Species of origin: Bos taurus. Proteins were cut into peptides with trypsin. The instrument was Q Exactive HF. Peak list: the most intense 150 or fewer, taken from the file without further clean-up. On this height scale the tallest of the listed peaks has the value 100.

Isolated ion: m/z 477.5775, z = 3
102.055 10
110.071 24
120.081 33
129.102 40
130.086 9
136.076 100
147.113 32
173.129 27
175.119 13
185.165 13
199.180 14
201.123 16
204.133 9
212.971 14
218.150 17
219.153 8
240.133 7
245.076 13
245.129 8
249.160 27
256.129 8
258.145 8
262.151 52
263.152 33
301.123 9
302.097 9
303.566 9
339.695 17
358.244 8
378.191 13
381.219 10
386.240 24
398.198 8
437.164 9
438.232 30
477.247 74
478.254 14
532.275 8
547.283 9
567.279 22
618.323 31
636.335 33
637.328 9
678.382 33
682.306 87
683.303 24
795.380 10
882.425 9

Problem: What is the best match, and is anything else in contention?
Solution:
#1 KGSIYSLN[Deamidated]EGYAK (firm)

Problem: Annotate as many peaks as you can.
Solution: 147.113 = y1, 218.150 = y2, 381.219 = y3, 438.232 = y4, 567.279 = y5, 682.306 = y6, 398.198 = y7^2, 882.425 = y8, 386.240 = b4, 636.335 = b6, 129.102 = y1-18, 130.086 = y1-17, 201.123 = y2-17, 256.129 = b3-17, 532.275 = b5-17, 618.323 = b6-18, 358.244 = a4, 240.133 = int GSI-18, 245.076 = int N[Deamidated]E, 258.145 = int GSI, 302.097 = int N[Deamidated]EG, 102.055 = immonium E, 136.076 = immonium Y, 683.303 = y6 isotope